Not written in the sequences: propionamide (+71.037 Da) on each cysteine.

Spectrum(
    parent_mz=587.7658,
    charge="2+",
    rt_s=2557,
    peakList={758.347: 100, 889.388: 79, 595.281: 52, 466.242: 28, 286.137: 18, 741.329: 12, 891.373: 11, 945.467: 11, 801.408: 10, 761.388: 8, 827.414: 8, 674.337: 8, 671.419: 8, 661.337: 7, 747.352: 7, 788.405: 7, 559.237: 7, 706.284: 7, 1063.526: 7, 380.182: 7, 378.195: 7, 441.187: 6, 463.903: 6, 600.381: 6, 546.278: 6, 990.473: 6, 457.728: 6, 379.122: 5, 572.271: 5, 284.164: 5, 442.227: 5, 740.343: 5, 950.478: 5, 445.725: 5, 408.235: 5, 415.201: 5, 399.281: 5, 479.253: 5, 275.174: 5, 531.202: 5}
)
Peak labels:
758.35 → y(5)
889.39 → y(6)
595.28 → y(4)
466.24 → y(3)
286.14 → b(3)
741.33 → y(5)-NH3
740.34 → y(5)-H2O
Best match: DGLMYEQYR [99%]
Elemental formula: C51H75N13O17S
Theoretical neutral mass: 1173.5125 Da
Cleavages seen: 4 of 8
Observed mass: 1173.517 Da

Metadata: The sample was prepared from Homo sapiens. Experimental condition: material: cerebral cortex; clinical group: Alzheimer disease; extract: sarkosyl-insoluble fraction. Protein cleavage by trypsin. What were the spectra measured on? timsTOF Pro.